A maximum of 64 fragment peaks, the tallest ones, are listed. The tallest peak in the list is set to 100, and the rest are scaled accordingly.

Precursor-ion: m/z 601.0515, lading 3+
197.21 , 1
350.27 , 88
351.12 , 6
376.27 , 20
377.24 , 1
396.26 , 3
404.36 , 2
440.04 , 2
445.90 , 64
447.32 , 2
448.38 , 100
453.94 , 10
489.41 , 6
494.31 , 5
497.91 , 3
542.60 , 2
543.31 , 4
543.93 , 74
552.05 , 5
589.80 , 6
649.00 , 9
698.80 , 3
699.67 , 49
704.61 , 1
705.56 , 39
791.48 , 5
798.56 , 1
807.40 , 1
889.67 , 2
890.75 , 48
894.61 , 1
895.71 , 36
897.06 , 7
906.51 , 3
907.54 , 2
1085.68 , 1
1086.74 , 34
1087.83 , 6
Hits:
#1 [TMT6plex]-ALVM[Oxidation]FVPVPLLK[TMT6plex], firm, 99%
Modifications: a TMT 6/10/11-plex tag on the N-terminus, oxidation on M4 and a TMT 6/10/11-plex tag on K12
Error: -1.4 ppm
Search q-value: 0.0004
From protein: 40S ribosomal protein S7 (PAPYR_4824, A0ABQ8UJ93)
Protein's organism: Paratrimastix pyriformis
Precursor neutral mass: 1800.133 Da
Fragment assignments: y1+ +K[TMT6plex] 376.27 | y2+ +L 489.41 | y4+ +PL 699.67 | y4++ 350.27 | y5+ +V 798.56 | y6+ +P 895.71 | y6++ 448.38 | y7++ +V 497.91 | b5+ 807.40 | b6+ +V 906.51 | b6++ 453.94 | b8++ +PV 552.05 | b2-H2O+ 396.26 | y1+ isotope 377.24 | b6+ isotope 907.54

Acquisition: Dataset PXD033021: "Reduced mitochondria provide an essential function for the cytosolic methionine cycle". Organism(s): Paratrimastix pyriformis. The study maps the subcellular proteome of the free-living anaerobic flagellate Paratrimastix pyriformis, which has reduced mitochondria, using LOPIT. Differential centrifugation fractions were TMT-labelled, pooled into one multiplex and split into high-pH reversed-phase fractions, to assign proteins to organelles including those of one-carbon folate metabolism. Sample details: material: cells; tmt channels: differential centrifugation subcellular fractions (LOPIT). Digestion of the proteins employed trypsin. Fragment spectra were generated by CID and measured on Orbitrap Fusion. Expect fragment mass errors of up to 0.5 m/z.